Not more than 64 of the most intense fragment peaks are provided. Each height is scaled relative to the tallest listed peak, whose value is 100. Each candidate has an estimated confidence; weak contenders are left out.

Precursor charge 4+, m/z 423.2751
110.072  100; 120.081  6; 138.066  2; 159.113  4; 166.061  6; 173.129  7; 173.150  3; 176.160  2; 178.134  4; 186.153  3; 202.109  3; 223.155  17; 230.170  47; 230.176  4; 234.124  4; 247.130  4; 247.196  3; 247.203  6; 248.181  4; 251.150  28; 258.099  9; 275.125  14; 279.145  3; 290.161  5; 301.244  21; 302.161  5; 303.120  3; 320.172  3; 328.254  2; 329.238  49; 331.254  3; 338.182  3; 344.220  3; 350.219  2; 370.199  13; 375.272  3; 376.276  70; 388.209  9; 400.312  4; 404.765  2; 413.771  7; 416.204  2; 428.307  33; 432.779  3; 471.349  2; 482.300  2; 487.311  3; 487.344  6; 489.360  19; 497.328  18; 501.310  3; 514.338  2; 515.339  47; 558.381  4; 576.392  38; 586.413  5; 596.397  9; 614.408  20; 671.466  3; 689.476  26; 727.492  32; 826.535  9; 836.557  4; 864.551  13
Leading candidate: (+229.16)-VVSVLHHLSIK(+229.16)
Conf.: very high, 99%
Mods: a TMT 6/10/11-plex tag on the N-terminus and a TMT 6/10/11-plex tag on K11 | Elemental formula: C73[13C]8H138N18[15N]2O18 | Precursor mass error: +0.3 ppm | Share of listed intensity explained: 85% | Bonds covered: 10 of 10 | Source protein: Liprin-beta-1 (PPFIBP1, Q86W92) | Location: 763-773 | Order taken from the database: none
Fragment annotation: 376.28: y1 | 489.36: y2 | 576.39: y3 | 689.48: y4 | 826.54: y5 | 413.77: y5++ | 482.30: y6++ | 329.24: b1 | 428.31: b2 | 515.34: b3 | 614.41: b4 | 727.49: b5 | 864.55: b6 | 432.78: b6++ | 501.31: b7++ | 471.35: y2-H2O | 558.38: y3-H2O | 671.47: y4-H2O | 404.77: y5-H2O++ | 497.33: b3-H2O | 596.40: b4-H2O | 301.24: a1 | 400.31: a2 | 487.34: a3 | 586.41: a4 | 836.56: a6 | 223.16: LH-CO internal | 247.13: HH-CO internal | 251.15: LH internal | 275.13: HH internal | 320.17: HLS-H2O internal | 338.18: HLS internal | 350.22: VLH internal | 388.21: LHH internal | 110.07: immonium H | 230.17: whole tag

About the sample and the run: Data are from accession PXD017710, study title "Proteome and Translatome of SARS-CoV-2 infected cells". Derived from Homo sapiens. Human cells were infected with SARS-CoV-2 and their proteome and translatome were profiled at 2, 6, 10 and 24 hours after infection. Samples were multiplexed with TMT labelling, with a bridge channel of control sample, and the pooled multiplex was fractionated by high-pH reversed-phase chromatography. Sample conditions: run type: fraction series; material: cells; fraction: 8. The proteins underwent trypsin digestion. Instrument: Q Exactive HF (fragmentation by HCD).